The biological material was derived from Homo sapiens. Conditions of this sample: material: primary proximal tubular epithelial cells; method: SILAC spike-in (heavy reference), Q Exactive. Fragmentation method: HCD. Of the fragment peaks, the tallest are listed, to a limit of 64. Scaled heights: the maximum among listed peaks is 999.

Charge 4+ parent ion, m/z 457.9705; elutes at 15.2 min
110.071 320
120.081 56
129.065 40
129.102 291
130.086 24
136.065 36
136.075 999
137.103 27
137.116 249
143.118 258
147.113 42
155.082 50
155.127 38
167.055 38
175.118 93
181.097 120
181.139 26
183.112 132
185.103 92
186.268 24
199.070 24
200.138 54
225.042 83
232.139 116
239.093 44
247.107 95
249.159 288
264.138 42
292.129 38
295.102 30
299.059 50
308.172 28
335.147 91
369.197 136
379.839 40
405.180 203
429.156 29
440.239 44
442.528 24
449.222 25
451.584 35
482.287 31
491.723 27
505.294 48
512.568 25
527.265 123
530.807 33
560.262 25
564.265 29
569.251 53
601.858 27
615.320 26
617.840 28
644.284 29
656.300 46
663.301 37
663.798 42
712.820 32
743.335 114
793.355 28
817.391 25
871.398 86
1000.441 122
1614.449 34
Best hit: IYQVSTHEQSESAHGR - 50%; alternatively LYQVSTHEQSESAHGR - 50%
Leucine and isoleucine cannot be told apart here.
Observed mass: 1827.853 Da
Labelled peaks for the leading candidate: 110.07 = imm(H); 136.08 = imm(Y); 175.12 = y1; 185.10 = y3^2+; 232.14 = y2; 249.16 = a2; 264.14 = y5^2+; 292.13 = internal YQ; 369.20 = y3; 379.84 = y10^3+; 440.24 = y4; 442.53 = y12^3+; 491.72 = y9-18^2+; 527.27 = y5; 569.25 = y10^2+; 656.30 = y6; 663.30 = y12^2+; 663.80 = y12^2+ 13C; 712.82 = y13^2+; 743.34 = y7; 871.40 = y8; 1000.44 = y9